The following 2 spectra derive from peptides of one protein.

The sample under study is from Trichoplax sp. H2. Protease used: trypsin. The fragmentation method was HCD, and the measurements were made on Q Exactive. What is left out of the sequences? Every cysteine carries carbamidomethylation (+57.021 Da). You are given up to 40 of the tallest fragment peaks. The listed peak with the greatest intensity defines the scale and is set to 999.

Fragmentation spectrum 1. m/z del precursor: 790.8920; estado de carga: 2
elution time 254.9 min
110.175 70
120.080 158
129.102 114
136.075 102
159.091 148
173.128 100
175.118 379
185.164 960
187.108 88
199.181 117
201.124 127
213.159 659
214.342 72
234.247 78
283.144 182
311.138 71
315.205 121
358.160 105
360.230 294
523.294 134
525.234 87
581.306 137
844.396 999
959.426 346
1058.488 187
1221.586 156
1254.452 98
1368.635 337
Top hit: VLFYVDPVSEPCR
Estimated confidence: 99%
Peak labels:
mz,ion
844.40,y7
185.16,a2
213.16,b2
175.12,y1
959.43,y8
1368.64,y11
360.23,b3
1058.49,y9
283.14,internal FY-CO
120.08,imm(F)
523.29,b4
136.08,imm(Y)
187.11,internal VS
525.23,internal FYVD
311.14,internal FY

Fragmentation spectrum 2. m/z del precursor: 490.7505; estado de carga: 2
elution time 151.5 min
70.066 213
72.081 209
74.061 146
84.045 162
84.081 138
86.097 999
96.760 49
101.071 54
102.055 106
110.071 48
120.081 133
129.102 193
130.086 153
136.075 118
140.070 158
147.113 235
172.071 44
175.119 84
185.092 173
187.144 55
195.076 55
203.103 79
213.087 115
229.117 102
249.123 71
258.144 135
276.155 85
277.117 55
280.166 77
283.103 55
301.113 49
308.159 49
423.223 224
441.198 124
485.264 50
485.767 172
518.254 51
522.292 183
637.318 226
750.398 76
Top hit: ETLDVFEK
Estimated confidence: 99%
Peak labels:
mz,ion
86.10,imm(L/I)
147.11,y1
637.32,y5
423.22,y3
72.08,imm(V)
129.10,y1-H2O
522.29,y4
84.05,imm(E-H2O)
130.09,y1-NH3
74.06,imm(T)
84.08,imm(K-NH3)
258.14,y2-H2O
120.08,imm(F)
441.20,b4-H2O
213.09,b2-H2O
102.06,a1
229.12,internal LD
276.16,y2
203.10,a2
750.40,y6
249.12,internal FE-CO
277.12,internal FE

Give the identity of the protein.
glutathione transferase (TRIADDRAFT_38086, B3S535, Trichoplax adhaerens).

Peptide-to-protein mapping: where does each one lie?
VLFYVDPVSEPCR (4-16), ETLDVFEK (144-151).

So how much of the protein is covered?
They account for 21 of the protein's 232 residues (9%).